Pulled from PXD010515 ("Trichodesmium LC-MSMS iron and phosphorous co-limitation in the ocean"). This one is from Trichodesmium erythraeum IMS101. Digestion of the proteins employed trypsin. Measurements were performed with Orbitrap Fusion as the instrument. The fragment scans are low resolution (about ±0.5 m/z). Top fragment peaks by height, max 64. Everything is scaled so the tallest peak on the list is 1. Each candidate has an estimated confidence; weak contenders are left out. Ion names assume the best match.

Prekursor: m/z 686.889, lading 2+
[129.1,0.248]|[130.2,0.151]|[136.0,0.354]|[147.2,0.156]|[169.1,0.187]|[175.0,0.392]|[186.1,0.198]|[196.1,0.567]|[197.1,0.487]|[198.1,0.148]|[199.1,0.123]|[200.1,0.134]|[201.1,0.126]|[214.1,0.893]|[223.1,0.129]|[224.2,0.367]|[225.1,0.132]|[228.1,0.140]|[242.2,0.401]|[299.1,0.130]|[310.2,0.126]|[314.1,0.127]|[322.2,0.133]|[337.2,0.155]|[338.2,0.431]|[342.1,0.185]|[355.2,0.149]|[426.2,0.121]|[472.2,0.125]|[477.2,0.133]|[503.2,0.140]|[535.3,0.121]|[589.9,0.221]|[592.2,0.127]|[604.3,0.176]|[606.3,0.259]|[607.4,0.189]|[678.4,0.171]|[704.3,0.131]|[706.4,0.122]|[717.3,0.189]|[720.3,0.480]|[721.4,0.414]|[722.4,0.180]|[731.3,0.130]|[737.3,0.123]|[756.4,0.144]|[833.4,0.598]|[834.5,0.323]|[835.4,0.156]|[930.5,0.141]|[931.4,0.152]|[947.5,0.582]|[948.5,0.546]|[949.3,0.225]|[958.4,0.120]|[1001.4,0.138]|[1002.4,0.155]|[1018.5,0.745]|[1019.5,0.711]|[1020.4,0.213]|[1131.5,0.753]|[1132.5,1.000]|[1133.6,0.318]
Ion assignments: 175.0 = y(1); 214.1 = a(2); 224.2 = b(2)-H2O; 242.2 = b(2); 322.2 = y(2); 337.2 = b(3)-H2O; 338.2 = b(3)-NH3; 355.2 = b(3); 426.2 = b(4); 535.3 = y(4); 606.3 = y(5); 720.3 = y(6); 833.4 = y(7); 834.5 = y(7) M+1; 930.5 = y(8)-NH3; 947.5 = y(8); 1018.5 = y(9); 1131.5 = y(10)
Best hit: QIIANLNANVFR (0.99)
Monoisotopic mass: 1371.7623 Da | Intensity explained: 41% | Cleavages seen: 9 of 11 | Taxon: Trichodesmium erythraeum | Stretches of unproven order: Q1-I2, N9-V10